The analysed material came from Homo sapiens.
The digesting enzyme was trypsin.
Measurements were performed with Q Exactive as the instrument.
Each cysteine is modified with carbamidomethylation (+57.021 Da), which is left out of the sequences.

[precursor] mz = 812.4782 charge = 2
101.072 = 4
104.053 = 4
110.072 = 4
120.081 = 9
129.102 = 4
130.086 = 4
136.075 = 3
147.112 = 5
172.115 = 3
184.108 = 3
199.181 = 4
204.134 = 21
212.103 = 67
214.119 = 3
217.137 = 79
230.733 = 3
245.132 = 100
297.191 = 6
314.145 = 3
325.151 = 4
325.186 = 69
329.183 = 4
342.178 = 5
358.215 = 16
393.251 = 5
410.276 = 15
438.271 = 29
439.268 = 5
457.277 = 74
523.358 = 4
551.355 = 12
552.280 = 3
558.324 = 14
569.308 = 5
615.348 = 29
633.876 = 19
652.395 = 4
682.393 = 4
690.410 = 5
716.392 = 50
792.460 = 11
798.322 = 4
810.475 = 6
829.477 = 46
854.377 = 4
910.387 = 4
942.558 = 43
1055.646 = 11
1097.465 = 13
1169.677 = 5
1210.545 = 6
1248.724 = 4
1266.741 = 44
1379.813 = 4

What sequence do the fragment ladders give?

Precursor record: m/z 812.4782 | charge 2+ | neutral mass 1622.942 Da.

y series, read from the C-terminus, beginning at water plus a proton (19.018):
y1 147.112: +128.094 = K
y2 204.134: +57.022 = G
y(n) 457.277: +253.143 = tentatively P + R, order unknown
y(n) 558.324: +101.047 = T
y(n) 615.348: +57.024 = G
y(n) 716.392: +101.044 = T
y(n) 829.477: +113.085 = L/I
y(n) 942.558: +113.081 = L/I
y(n) 1055.646: +113.088 = L/I
y(n) 1169.677: +114.031 = N
y(n) 1266.741: +97.064 = P
y(n) 1379.813: +113.072 = L/I
Mass difference, last y ion to MH+: 244.14 = tentatively F + P, or L/I + M, order unknown

b ions, from the N-terminus, starting at a proton (1.007):
b2 245.132: +244.125 = tentatively F + P, or L/I + M, order unknown
b3 358.215: +113.083 = L/I
b5 569.308: +211.093 = tentatively N + P, order unknown
b6 682.393: +113.085 = L/I

What the steps support is [gap 244.125]LPNLLLTGT[gap 253.143]GK; they leave the rest open. L = Leu or Ile.

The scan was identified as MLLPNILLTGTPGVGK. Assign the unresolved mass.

Gap 244.125 -> ML (244.125)
Gap 253.143 -> PGV (253.143)
The peptide's calculated mass is 1622.943 Da.

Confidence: confident, 99%
Annotated peaks: Imm-M = 104.053; y1-H2O = 129.102; y1-NH3 = 130.086; y1 = 147.112; int. PN-CO = 184.108; y2 = 204.134; int. PN = 212.103; int. GVG = 214.119; a2 = 217.137; b2 = 245.132; int. LPN = 325.186; b3 = 358.215; int. LLPN = 438.271; y5 = 457.277; int. PNILL = 551.355; b5-NH3 = 552.280; y6 = 558.324; b5 = 569.308; y7 = 615.348; y13²⁺ = 633.876; b6 = 682.393; y14²⁺ = 690.410; y8 = 716.392; y9 = 829.477; y10 = 942.558; y11 = 1055.646; y12 = 1169.677; y13-H2O = 1248.724; y13 = 1266.741; y14 = 1379.813